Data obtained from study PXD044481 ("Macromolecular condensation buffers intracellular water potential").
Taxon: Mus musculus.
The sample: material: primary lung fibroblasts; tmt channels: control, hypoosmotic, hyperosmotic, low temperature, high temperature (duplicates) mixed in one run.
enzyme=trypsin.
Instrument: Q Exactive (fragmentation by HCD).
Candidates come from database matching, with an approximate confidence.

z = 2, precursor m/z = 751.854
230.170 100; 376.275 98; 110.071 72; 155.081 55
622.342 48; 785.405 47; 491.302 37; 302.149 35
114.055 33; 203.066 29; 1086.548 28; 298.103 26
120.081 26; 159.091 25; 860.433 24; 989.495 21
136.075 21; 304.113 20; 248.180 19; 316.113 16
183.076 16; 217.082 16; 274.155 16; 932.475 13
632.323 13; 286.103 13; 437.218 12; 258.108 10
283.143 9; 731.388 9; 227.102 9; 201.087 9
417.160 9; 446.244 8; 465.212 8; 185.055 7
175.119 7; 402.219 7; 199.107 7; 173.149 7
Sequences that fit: {"[Acetyl]-ASDTPGFYMDK[TMT6plex]": "secure, 99%"}
Modified residues: acetylation on the N-terminus and a TMT 6/10/11-plex tag on K11; Formula: C64[13C]4H100N13[15N]O22S; Theoretical neutral mass: 1501.6962 Da; Share of listed intensity explained: 75%; Protein: Interferon-induced, double-stranded RNA-activated protein kinase (Eif2ak2, Q03963); Residues: 2-12; Observed mass: 1501.693 Da
Labelled peaks:
m/z 376.275: y1
m/z 491.302: y2
m/z 622.342: y3
m/z 785.405: y4
m/z 932.475: y5
m/z 989.495: y6
m/z 1086.548: y7
m/z 114.055: b1
m/z 201.087: b2
m/z 316.113: b3
m/z 417.160: b4
m/z 183.076: b2-H2O
m/z 298.103: b3-H2O
m/z 155.081: internal-PG
m/z 185.055: internal-SD-H2O
m/z 199.107: internal-TP
m/z 203.066: internal-SD
m/z 217.082: internal-DT
m/z 286.103: internal-SDT-H2O
m/z 302.149: internal-PGF
m/z 304.113: internal-SDT
m/z 465.212: internal-PGFY
m/z 120.081: Imm-F
m/z 136.075: Imm-Y
m/z 230.170: intact tag